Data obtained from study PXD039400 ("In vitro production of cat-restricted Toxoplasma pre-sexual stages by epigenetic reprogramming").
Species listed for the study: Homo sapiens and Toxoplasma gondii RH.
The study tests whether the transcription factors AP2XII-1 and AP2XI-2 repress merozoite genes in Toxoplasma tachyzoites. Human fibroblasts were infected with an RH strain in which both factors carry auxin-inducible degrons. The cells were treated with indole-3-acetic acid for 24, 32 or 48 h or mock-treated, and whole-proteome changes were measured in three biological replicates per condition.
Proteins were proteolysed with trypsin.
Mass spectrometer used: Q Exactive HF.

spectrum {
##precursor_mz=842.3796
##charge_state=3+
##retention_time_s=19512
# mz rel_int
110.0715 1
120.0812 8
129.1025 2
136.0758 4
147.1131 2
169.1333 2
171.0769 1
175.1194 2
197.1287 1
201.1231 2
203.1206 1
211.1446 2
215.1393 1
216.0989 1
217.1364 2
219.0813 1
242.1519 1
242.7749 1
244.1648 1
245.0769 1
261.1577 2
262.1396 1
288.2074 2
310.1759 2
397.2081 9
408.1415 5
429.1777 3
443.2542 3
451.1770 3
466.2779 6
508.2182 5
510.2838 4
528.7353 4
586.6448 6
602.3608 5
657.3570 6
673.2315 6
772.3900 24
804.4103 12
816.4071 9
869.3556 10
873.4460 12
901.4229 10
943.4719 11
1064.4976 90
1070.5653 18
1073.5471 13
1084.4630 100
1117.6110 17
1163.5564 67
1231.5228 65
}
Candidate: DMMTHGPVSGAFMVYEDFLSYK - high, 99%
Modifications: none
Molecular formula: C114H165N25O34S3
Calculated monoisotopic mass: 2524.1113 Da
Intensity explained: 75%
Bonds covered: 13 of 21
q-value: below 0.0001
Residues the ladder does not order: D1-G6, P7-V8, S9-A11
Peak annotations: 147.1131 = y1, 310.1759 = y2, 397.2081 = y3, 510.2838 = y4, 657.3570 = y5, 772.3900 = y6, 901.4229 = y7, 1064.4976 = y8, 1163.5564 = y9, 673.2315 = b6, 869.3556 = b8, 1084.4630 = b11, 1231.5228 = b12, 129.1025 = y1-H2O, 219.0813 = a2, 169.1333 = int(PV-CO), 197.1287 = int(PV), 201.1231 = int(LS), 216.0989 = int(SGA), 245.0769 = int(ED), 261.1577 = int(FL), 408.1415 = int(YED), 110.0715 = imm(H), 120.0812 = imm(F), 136.0758 = imm(Y)